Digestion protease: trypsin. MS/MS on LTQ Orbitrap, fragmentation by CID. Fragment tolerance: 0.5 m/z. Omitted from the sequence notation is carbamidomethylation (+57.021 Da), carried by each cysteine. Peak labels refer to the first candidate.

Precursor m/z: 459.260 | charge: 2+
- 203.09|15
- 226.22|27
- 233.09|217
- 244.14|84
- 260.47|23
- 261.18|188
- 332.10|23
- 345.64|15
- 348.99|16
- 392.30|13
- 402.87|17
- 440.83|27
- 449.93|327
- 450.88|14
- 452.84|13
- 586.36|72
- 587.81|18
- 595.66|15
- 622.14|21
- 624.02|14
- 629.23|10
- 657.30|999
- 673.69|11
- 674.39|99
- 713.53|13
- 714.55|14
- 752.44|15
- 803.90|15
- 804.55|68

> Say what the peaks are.
226.22	y2-18
233.09	a2
244.14	y2
261.18	b2
332.10	b3
449.93	prec-18^2
586.36	y5
657.30	y6
674.39	b6
804.55	y7

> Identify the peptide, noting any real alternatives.
#1 LFAENVPK (very high)